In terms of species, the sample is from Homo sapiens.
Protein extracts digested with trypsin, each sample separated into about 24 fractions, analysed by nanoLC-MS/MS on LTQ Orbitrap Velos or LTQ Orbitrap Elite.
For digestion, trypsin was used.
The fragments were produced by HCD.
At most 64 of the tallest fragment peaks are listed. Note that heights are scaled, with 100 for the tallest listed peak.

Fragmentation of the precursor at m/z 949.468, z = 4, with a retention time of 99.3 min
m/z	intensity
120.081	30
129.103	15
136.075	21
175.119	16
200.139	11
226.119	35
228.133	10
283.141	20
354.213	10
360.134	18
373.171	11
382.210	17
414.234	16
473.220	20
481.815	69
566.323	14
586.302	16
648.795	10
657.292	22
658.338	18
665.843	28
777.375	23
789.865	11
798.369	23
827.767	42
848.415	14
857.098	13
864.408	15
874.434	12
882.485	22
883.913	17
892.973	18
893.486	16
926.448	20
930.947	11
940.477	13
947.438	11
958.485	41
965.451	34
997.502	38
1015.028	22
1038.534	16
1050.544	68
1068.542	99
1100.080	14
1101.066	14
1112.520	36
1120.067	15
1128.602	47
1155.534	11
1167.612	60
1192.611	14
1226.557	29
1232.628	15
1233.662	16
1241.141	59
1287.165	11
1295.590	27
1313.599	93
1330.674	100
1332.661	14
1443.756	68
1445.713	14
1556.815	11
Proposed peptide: KDGIFSESTFNSPQGVAIMNNIIYVADTENHLIR as its M+1 isotope
How sure: 90%
Mods: none
Chemical formula: C167H261N45O54S
Calculated mass: 3792.8781 Da
Share of listed intensity explained: 79%
Cleavages seen: 21 of 33
Protein match: NHL repeat-containing protein 2 (NHLRC2, Q8NBF2)
Order not shown by the fragments: K1-I4, F5-E7, N20-I22, T28-I33
Peak identities: 120.081 Imm-F | 136.075 Imm-Y | 175.119 y1 | 200.139 int NI-CO | 226.119 b2-H2O | 228.133 int NI | 283.141 b3-H2O | 360.134 int MNN | 382.210 y6-H2O++ | 414.234 b4 | 473.220 int IMNN | 648.795 b12-NH3++ | 657.292 b12++ | 665.843 y11++ | 777.375 b7 | 789.865 b15-NH3++ | 798.369 b15++ | 827.767 y22+++ | 864.408 b8 | 882.485 y7 | 892.973 y15++ | 930.947 b18-H2O++ | 947.438 b9-H2O | 958.485 y16++ | 965.451 b9 | 997.502 y8 | 1015.028 y17++ | 1050.544 y18++ | 1068.542 y9 | 1100.080 y19++ | 1112.520 b10 | 1120.067 y20-NH3++ | 1128.602 y20++ | 1167.612 y10 | 1192.611 y21++ | 1226.557 b11 | 1232.628 b23++ | 1241.141 y22++ | 1295.590 b12-H2O | 1313.599 b12 | 1330.674 y11 | 1332.661 y24-H2O++ | 1443.756 y12